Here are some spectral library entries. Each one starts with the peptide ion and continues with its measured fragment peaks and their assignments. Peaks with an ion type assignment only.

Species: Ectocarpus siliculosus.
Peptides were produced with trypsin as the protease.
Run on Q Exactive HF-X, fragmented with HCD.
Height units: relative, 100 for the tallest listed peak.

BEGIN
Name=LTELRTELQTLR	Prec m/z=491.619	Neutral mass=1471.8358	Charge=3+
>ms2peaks
(102.055 m/z, 6) (immonium E), (175.119 m/z, 18) (y1), (187.144 m/z, 23) (a2), (197.128 m/z, 6) (b2-H2O)
(215.139 m/z, 14) (b2), (389.250 m/z, 6) (y3), (508.796 m/z, 5) (y8++), (565.338 m/z, 39) (y9++)
(620.854 m/z, 8) (y10-H2O++), (621.352 m/z, 11) (y10-H2O++ isotope), (629.859 m/z, 76) (y10++), (671.383 m/z, 7) (y11-H2O++)
(671.874 m/z, 11) (y11-NH3++), (680.383 m/z, 100) (y11++), (843.450 m/z, 10) (b7), (860.477 m/z, 5) (y7)
END
Posterior probability: 99%

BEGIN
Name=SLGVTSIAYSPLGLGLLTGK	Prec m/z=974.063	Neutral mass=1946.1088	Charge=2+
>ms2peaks
(136.076 m/z, 25) (immonium Y), (147.113 m/z, 9) (y1), (173.128 m/z, 26) (a2), (201.123 m/z, 30) (b2)
(204.134 m/z, 10) (y2), (228.135 m/z, 12) (int GLG), (258.144 m/z, 70) (b3), (305.182 m/z, 23) (y3)
(329.219 m/z, 13) (a4), (357.213 m/z, 15) (b4), (418.265 m/z, 11) (y4), (440.249 m/z, 22) (b5-H2O)
(458.257 m/z, 17) (b5), (527.284 m/z, 17) (b6-H2O), (588.372 m/z, 26) (y6), (640.369 m/z, 20) (b7-H2O)
(711.409 m/z, 11) (b8-H2O), (758.474 m/z, 27) (y8), (961.485 m/z, 9) (b10-H2O), (968.615 m/z, 84) (y10)
(1055.653 m/z, 68) (y11), (1218.702 m/z, 60) (y12), (1289.750 m/z, 100) (y13), (1402.807 m/z, 21) (y14)
(1489.845 m/z, 31) (y15), (1590.899 m/z, 28) (y16)
END
Posterior probability: 99%

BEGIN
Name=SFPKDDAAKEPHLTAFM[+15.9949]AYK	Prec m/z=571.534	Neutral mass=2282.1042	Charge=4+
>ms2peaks
(207.113 m/z, 100) (a2), (235.112 m/z, 8) (b2), (310.175 m/z, 5) (y2), (341.182 m/z, 7) (int PKD)
(456.211 m/z, 6) (int PKDD), (545.269 m/z, 13) (b10++), (597.802 m/z, 10) (y10++), (651.324 m/z, 5) (y17+++)
(662.333 m/z, 9) (b12++), (675.313 m/z, 4) (y5), (683.676 m/z, 16) (y18+++), (726.376 m/z, 8) (y12++)
(746.356 m/z, 7) (y6), (783.406 m/z, 12) (y7-CH4SO), (847.404 m/z, 15) (y7), (880.441 m/z, 5) (y16-CH4SO++)
(912.436 m/z, 7) (y16++), (960.483 m/z, 6) (b9), (1194.585 m/z, 4) (y10)
END
Posterior probability: 99%

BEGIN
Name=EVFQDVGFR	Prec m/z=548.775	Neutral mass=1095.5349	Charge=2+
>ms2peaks
(84.045 m/z, 9) (immonium E-H2O), (101.071 m/z, 7) (immonium Q), (102.055 m/z, 10) (a1), (120.081 m/z, 100) (immonium F)
(175.119 m/z, 17) (y1), (201.123 m/z, 74) (a2), (211.108 m/z, 8) (b2-H2O), (229.118 m/z, 22) (b2)
(244.093 m/z, 4) (int QD), (276.134 m/z, 17) (int FQ), (322.186 m/z, 3) (y2), (352.180 m/z, 6) (y6-H2O++)
(358.175 m/z, 4) (b3-H2O), (379.208 m/z, 26) (y3), (391.160 m/z, 8) (int FQD), (426.205 m/z, 5) (y7-NH3++)
(434.720 m/z, 3) (y7++), (478.277 m/z, 33) (y4), (593.304 m/z, 45) (y5), (704.335 m/z, 15) (y6-NH3)
(721.361 m/z, 27) (y6), (868.431 m/z, 36) (y7)
END
Posterior probability: 99%